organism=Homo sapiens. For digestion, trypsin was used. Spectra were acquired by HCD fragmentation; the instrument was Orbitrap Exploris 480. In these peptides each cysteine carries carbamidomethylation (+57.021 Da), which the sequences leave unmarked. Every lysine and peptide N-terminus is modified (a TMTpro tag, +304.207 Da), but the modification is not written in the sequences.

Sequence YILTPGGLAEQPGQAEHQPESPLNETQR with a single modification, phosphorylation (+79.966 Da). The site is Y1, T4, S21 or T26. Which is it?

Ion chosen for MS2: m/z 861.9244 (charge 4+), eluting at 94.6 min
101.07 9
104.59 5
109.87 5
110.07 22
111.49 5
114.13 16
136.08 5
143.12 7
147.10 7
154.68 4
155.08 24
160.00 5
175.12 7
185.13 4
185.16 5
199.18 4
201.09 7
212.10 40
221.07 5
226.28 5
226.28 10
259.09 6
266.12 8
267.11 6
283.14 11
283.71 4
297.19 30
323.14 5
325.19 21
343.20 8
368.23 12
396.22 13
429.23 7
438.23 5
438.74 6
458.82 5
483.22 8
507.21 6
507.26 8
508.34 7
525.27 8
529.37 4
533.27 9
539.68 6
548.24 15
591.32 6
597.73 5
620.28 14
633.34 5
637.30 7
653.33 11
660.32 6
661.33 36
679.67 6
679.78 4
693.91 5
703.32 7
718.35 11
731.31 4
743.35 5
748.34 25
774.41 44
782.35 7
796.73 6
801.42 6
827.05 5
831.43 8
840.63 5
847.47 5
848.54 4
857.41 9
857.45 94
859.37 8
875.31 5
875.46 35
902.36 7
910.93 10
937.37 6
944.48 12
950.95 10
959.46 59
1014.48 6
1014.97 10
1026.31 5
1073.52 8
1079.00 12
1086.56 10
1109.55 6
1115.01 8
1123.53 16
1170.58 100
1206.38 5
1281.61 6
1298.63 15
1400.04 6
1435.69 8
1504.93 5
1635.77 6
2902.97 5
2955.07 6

The modification lies on Y1, hence Y[+79.9663]ILTPGGLAEQPGQAEHQPESPLNETQR. The fragment evidence, b1 at 548.24, b2 at 661.33 and b3 at 774.41, agrees with Y1 but not with T4. Supporting ion data: b3 at 774.41, y17(2+) at 959.46 and y10 at 1170.58. Fit: Y1, not S21. Checked against y7 at 857.45, y17(2+) at 959.46 and y10 at 1170.58: Y1 fits, no fit for T26.

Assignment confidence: 99%
Assignments:
101.07 → imm(Q)
110.07 → imm(H)
136.08 → imm(Y)
155.08 → PG internal
175.12 → y1
185.13 → LA internal
201.09 → AE internal
212.10 → PGG internal
266.12 → HQ internal
267.11 → EH internal
283.14 → QPG internal
325.19 → PLN internal
396.22 → PGGLA internal
429.23 → y7(2+)
483.22 → PGQAE internal
525.27 → PGGLAE internal
533.27 → y4
548.24 → b1
620.28 → PGQAEH internal
633.34 → a2
661.33 → b2
718.35 → y12(2+)
774.41 → b3
847.47 → a4
857.41 → y24(3+)
857.45 → y7
875.46 → b4
910.93 → y16(2+)
944.48 → y8
950.95 → y17-17(2+)
959.46 → y17(2+)
1014.48 → y18-18(2+)
1014.97 → y18-17(2+)
1073.52 → y9
1079.00 → y19-18(2+)
1086.56 → b7
1115.01 → y20-17(2+)
1123.53 → y20(2+)
1170.58 → y10
1281.61 → y11-17
1298.63 → y11
1435.69 → y12
1635.77 → y14